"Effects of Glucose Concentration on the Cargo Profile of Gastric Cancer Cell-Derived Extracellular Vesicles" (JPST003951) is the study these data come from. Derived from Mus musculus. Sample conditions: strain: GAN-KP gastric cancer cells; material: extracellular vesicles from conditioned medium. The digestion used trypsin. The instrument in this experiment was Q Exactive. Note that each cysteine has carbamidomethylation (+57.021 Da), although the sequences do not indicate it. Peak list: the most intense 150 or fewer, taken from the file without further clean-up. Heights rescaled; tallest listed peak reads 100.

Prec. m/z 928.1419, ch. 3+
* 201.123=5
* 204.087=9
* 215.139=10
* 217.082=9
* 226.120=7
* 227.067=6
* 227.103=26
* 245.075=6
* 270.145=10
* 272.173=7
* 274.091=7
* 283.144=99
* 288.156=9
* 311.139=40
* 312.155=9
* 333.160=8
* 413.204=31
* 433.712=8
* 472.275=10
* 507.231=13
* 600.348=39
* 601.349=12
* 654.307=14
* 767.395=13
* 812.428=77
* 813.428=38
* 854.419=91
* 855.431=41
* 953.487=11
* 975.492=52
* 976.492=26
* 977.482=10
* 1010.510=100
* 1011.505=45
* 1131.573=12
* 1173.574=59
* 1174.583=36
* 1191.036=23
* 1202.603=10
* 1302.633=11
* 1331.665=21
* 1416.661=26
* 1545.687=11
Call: KLQCKPFSWYLENIYPDSQIPR
Assignment confidence: 0.90
Alternatives: none close
Mods: only the fixed ones
Matched intensity: 25%
Backbone bonds with an ion: 5 of 21
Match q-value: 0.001
Protein: Polypeptide N-acetylgalactosaminyltransferase 1 (Galnt1, O08912)
Residues: 405-426
Organism: Mus musculus
Neutral mass: 2781.404 Da
Residues the ladder does not order: K1-L11, E12-I14, P16-D17, S18-I20, P21-R22
Annotation:
812.43	y(7)
975.49	y(8)
600.35	y(5)
813.43	y(7) isotope
976.49	y(8) isotope
1331.67	y(11)
601.35	y(5) isotope
977.48	b(15)-NH3^2+
272.17	y(2)